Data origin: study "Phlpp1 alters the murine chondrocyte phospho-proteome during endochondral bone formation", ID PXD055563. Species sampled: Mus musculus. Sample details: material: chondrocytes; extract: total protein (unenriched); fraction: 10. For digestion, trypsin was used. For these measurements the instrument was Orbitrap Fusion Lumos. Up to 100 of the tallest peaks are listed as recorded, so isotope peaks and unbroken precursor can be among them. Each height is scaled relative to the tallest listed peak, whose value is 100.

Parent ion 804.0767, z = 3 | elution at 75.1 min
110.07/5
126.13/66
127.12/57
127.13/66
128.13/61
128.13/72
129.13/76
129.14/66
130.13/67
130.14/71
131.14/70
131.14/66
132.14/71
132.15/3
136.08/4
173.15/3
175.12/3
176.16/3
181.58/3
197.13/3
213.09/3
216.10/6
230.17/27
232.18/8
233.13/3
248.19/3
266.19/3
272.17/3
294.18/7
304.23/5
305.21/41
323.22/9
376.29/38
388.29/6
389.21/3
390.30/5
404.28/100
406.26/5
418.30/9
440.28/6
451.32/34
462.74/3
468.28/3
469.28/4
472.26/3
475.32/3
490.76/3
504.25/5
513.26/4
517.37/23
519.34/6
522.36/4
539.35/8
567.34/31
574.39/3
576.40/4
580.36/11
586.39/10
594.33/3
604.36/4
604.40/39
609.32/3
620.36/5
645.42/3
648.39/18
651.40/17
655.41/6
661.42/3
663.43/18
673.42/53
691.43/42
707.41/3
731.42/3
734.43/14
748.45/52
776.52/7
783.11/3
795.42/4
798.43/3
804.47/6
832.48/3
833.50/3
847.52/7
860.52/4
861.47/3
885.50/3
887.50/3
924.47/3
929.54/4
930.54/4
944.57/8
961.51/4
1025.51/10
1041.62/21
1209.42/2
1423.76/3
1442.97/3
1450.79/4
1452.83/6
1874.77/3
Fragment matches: 126.13 = reporter | 127.12 = reporter | 127.13 = reporter | 128.13 = reporter | 128.13 = reporter | 129.13 = reporter | 129.14 = reporter | 130.13 = reporter | 130.14 = reporter | 131.14 = reporter | 131.14 = reporter | 132.14 = reporter | 132.15 = reporter | 305.21 = whole tag | 390.30 = a1+ | 418.30 = b1+ | 451.32 = y1+ | 519.34 = b2+ | 580.36 = y2+ | 648.39 = b3+ | 651.40 = y3+ | 731.42 = b4-CH4SO+ | 734.43 = y4-CH4SO+ | 795.42 = b4+ | 798.43 = y4+ | 847.52 = y5-CH4SO+ | 924.47 = b5+ | 961.51 = b6-CH4SO+ | 1025.51 = b6+
Likeliest peptide: [+304.2071]-LTEM[+15.9949]ETMQSQLM[+15.9949]AEK[+304.2071]
Reliability: fairly high, 85%
Modifications: a TMTpro tag on the N-terminus, oxidation on M4, oxidation on M12 and a TMTpro tag on K15 | Molecular formula: C88[13C]14H174N20[15N]4O35S3 | Error: -0.2 ppm | Explained intensity: 59% | Protein match: Myosin-9 (Myh9, Q8VDD5) | Position in protein: 868-882 | Order not fixed by the main ion series: M7-L11